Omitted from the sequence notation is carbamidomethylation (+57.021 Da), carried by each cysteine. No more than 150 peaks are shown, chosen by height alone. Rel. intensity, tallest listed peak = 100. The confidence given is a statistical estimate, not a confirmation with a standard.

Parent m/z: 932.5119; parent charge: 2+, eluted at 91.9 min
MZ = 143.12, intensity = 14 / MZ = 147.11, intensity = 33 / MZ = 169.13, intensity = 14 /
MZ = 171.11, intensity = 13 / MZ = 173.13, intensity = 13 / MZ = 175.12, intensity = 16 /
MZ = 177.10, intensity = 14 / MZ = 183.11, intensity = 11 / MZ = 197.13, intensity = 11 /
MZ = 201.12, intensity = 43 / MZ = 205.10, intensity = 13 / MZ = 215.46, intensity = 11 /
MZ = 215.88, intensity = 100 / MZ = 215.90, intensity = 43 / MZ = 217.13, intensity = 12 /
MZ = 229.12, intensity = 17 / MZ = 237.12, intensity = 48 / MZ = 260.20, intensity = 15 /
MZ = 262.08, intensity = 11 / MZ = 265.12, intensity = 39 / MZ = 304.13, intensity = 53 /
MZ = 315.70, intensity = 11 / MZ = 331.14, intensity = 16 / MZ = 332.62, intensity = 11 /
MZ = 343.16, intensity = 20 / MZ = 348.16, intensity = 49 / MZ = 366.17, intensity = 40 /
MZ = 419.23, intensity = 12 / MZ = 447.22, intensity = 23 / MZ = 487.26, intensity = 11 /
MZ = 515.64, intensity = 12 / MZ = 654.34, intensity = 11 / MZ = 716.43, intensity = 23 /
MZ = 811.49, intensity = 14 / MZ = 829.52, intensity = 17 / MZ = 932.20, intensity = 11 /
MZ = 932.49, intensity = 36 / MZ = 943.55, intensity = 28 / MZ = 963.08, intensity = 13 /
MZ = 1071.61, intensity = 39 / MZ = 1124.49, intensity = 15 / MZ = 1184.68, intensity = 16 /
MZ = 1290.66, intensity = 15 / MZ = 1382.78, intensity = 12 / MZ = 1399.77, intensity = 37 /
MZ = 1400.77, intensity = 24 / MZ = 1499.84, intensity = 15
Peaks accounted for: 147.11 y1, 260.20 y2, 716.43 y6, 829.52 y7, 943.55 y8, 1071.61 y9, 1184.68 y10, 1399.77 y12, 265.12 b2, 366.17 b3, 811.49 y7-18, 1382.78 y12-17, 348.16 b3-18, 447.22 b4-18, 237.12 a2, 173.13 internal TV-28, 183.11 internal TV-18, 201.12 internal TV, 1400.77 y12 13C
Proposed sequence: TYTVNTLQNLTNQLLK [99%]
Theoretical neutral mass: 1863.0102 Da; Matched intensity: 49%; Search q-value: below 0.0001

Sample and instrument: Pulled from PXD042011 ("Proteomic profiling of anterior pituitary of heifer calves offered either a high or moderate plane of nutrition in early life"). Organism: Bos taurus. Experimental condition: material: anterior pituitary; time: 21 weeks of age. Protease used: trypsin. The mass spectrometer used was Q Exactive HF, with HCD as the fragmentation method.